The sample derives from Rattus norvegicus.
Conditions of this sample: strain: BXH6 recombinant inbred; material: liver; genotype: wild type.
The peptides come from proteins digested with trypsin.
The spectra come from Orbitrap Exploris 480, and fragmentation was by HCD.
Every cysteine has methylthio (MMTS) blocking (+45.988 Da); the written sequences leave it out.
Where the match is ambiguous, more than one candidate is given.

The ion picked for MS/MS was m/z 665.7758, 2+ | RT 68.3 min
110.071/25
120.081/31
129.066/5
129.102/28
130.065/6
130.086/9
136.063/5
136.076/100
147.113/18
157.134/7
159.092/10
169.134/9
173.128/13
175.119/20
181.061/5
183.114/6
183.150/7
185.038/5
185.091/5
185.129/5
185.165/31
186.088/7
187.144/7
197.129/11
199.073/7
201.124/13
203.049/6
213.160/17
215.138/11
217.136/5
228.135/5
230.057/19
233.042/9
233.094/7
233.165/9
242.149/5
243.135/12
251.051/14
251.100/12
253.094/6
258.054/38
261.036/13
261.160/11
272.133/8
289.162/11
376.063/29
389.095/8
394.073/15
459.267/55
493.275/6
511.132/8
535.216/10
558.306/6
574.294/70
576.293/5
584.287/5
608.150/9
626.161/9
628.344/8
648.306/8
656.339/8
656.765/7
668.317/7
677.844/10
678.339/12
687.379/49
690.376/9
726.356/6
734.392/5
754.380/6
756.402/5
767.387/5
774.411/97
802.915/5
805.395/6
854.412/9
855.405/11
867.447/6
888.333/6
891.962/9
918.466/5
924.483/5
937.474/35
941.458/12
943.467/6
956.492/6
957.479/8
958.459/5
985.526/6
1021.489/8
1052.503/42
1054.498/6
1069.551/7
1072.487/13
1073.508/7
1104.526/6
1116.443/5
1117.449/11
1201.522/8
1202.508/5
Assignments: {"175.12": "y1 +R", "289.16": "y2 +N", "459.27": "y4 +GI", "574.29": "y5 +D", "687.38": "y6 +I", "774.41": "y7 +S", "937.47": "y8 +Y", "1052.50": "y9 +D", "394.07": "b3 +ECD", "272.13": "y2-NH3", "756.40": "y7-H2O", "261.04": "b2-H2O", "376.06": "b3-H2O", "626.16": "b5-H2O", "251.05": "a2", "656.77": "parent-H2O++", "173.13": "internal SI-CO", "183.11": "internal SI-H2O", "201.12": "internal SI", "228.14": "internal IN", "136.08": "immonium Y"}
Match: ECDYSIDGINR
Estimated probability: 0.99
Monoisotopic mass: 1329.5329 Da | Precursor mass error: +3.1 ppm | Intensity explained: 46% | Cleavages seen: 8 of 10 | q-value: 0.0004 | Stretches of unproven order: E1-C2, G8-I9